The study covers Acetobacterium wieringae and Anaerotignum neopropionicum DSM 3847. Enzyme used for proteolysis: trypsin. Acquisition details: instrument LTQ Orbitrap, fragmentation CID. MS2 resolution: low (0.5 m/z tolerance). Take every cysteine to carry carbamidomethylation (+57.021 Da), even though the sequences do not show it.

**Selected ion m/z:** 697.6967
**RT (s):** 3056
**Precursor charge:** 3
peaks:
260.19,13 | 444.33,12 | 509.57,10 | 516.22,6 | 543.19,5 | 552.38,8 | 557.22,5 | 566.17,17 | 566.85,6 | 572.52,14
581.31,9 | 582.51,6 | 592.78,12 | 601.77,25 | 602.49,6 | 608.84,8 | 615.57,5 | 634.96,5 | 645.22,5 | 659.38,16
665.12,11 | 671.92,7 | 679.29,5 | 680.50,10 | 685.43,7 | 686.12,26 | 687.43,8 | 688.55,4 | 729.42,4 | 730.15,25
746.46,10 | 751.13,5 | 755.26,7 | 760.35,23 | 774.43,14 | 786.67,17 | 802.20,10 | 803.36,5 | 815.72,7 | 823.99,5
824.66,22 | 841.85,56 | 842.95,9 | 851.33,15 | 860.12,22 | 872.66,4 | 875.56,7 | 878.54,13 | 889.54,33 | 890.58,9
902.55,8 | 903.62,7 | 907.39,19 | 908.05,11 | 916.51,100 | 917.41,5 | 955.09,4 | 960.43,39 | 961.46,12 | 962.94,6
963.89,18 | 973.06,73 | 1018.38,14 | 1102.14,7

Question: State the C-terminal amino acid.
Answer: The residue is lysine (K).

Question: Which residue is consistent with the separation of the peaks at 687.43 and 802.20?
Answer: The difference is 114.77, which corresponds to aspartate (D), residue mass 115.03.

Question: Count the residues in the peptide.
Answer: 20 residues in total.

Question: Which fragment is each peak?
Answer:
y2 +LK	260.19
y4 +AI	444.33
y5 +Q	572.52
y7 +AM	774.43
y8 +D	889.54
y9 +A	960.43
b7	687.43
b8 +D	802.20
b10 +TD	1018.38
b10++	509.57
b11++ +I	566.17
b12++ +A	601.77
b15++ +DAM	760.35
b16++ +Q	824.66
b17++ +A	860.12
b18++ +I	916.51
b19++ +L	973.06
y6-H2O	685.43
b12-H2O++	592.78
b18-H2O++	907.39
b13++ or a7	659.38
b7 iso1	688.55
b8 iso1	803.36
y8 iso1	890.58
y9 iso1	961.46

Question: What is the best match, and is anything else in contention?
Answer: SADKTLADTDIADAMQAILK
Estimated probability: 0.99

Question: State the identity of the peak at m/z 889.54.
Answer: The ion at m/z 889.54 is y8, corresponding to the last 8 residues (DAMQAILK), charge 1+.

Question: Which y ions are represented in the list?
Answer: y2, y4, y5, y7, y8 and y9.